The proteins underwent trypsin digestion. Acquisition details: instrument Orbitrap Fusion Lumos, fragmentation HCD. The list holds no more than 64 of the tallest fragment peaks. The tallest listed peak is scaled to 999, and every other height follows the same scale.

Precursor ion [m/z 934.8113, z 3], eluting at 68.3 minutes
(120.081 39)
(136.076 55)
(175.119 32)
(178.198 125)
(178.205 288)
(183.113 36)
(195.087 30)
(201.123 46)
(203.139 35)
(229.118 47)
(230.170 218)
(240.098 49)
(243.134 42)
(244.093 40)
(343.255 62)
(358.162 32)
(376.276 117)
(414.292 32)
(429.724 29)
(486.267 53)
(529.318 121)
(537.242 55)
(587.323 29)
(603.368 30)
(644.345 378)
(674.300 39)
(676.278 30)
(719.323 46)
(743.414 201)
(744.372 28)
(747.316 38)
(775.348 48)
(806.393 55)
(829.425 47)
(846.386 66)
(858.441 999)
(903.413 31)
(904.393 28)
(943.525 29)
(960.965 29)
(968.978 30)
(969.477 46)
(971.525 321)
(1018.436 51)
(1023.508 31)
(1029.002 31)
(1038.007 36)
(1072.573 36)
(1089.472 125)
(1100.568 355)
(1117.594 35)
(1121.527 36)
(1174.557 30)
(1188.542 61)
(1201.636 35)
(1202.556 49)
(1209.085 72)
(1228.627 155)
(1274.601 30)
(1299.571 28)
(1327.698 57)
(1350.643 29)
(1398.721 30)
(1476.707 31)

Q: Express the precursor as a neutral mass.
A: That works out to 2801.412 Da: (m/z − 1.00728) × 3.

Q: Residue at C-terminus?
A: Leucine or isoleucine, symbol L/I.

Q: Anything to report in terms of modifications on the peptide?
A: Yes, a TMT 6/10/11-plex tag on the N-terminus.

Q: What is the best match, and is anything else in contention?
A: (tmt)-LADDVDLEQVANETHGHVGADLAAL
Confidence: 0.99

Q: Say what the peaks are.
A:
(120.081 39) ?
(136.076 55) ?
(175.119 32) ?
(178.198 125) ?
(178.205 288) ?
(183.113 36) ?
(195.087 30) int(HG)
(201.123 46) int(DL-CO)
(203.139 35) y2+
(229.118 47) int(DL)
(230.170 218) intact tag
(240.098 49) ?
(243.134 42) int(LE)
(244.093 40) int(NE)
(343.255 62) b1+
(358.162 32) int(DLE)
(376.276 117) ?
(414.292 32) b2+
(429.724 29) ?
(486.267 53) ?
(529.318 121) b3+
(537.242 55) ?
(587.323 29) ?
(603.368 30) ?
(644.345 378) b4+
(674.300 39) ?
(676.278 30) ?
(719.323 46) ?
(743.414 201) b5+
(744.372 28) ?
(747.316 38) ?
(775.348 48) ?
(806.393 55) ?
(829.425 47) ?
(846.386 66) ?
(858.441 999) b6+
(903.413 31) ?
(904.393 28) ?
(943.525 29) a7+
(960.965 29) ?
(968.978 30) b16++
(969.477 46) b16++ iso1
(971.525 321) b7+
(1018.436 51) ?
(1023.508 31) ?
(1029.002 31) b17-NH3++
(1038.007 36) ?
(1072.573 36) a8+
(1089.472 125) ?
(1100.568 355) b8+
(1117.594 35) ?
(1121.527 36) ?
(1174.557 30) ?
(1188.542 61) ?
(1201.636 35) ?
(1202.556 49) ?
(1209.085 72) ?
(1228.627 155) b9+
(1274.601 30) ?
(1299.571 28) ?
(1327.698 57) b10+
(1350.643 29) ?
(1398.721 30) b11+
(1476.707 31) ?

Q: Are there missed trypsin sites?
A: No.

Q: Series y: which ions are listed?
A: y2.

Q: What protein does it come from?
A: Transitional endoplasmic reticulum ATPase (Vcp, Q01853), residues 390 to 414.

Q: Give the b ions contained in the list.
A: b1, b2, b3, b4, b5, b6, b7, b8, b9, b10, b11 and b16.